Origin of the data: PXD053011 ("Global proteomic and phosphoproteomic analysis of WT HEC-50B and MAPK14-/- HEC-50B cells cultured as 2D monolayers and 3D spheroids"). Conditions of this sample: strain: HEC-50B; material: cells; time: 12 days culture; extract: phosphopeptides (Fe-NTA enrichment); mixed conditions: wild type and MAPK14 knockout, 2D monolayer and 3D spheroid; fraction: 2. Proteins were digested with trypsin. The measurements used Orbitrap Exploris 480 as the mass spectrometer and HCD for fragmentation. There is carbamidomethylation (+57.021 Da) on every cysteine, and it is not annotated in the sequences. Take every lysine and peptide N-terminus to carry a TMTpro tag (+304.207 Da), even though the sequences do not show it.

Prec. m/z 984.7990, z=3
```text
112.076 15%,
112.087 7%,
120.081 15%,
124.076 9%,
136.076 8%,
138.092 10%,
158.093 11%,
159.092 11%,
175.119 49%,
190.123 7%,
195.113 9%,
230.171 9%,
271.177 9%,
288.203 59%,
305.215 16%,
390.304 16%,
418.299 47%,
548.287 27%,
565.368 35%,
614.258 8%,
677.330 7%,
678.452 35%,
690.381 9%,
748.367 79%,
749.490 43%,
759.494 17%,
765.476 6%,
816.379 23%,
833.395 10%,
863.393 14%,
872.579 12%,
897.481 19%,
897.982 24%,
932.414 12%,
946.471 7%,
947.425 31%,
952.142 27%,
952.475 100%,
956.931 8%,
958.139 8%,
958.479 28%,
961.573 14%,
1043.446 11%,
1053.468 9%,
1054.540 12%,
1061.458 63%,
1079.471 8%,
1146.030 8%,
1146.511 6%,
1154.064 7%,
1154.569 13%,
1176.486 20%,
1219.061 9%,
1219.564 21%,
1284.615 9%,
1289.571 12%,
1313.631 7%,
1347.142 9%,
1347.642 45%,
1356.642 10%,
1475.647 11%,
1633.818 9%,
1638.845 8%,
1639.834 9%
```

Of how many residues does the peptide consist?
Residues: 21.

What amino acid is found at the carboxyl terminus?
R, arginine.

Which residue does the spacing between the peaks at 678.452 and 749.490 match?
Peak-to-peak difference 71.038; matches alanine (A), residue mass 71.037.

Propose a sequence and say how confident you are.
LFLAPDFDRWLDES(ph)DAEMELR
Estimated probability: 99%
Could also be: nothing close

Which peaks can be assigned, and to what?
748.367,y6
1061.458,y9-H3PO4
288.203,y2
175.119,y1
418.299,b1
749.490,b4
565.368,b2
678.452,b3
947.425,y15-H3PO4 2+
952.142,prec-H3PO4 3+
548.287,y4
897.982,b12 2+ isotope
816.379,y13-H3PO4 2+
1219.564,y20-H3PO4 2+ isotope
1176.486,y10-H3PO4
897.481,b12 2+
390.304,a1
305.215,tag ion
120.081,F immonium
961.573,b6
863.393,y7
1154.569,b17-H3PO4 2+ isotope
1289.571,y11-H3PO4
932.414,y8-H3PO4
158.093,y1-NH3
159.092,W immonium
1475.647,y12-H3PO4
1219.061,y20-H3PO4 2+
690.381,b9 2+
271.177,y2-NH3
1053.468,y17-H3PO4 2+
1154.064,b17-H3PO4 2+
677.330,y5
112.087,R-NH3 immonium

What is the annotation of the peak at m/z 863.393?
The m/z 863.393 peak is y7, meaning the last 7 residues (DAEMELR), charge 1+.

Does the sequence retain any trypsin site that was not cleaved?
n = 1; after R9.

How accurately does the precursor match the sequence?
The error is +0.5 ppm, given a calculated m/z of 984.7985.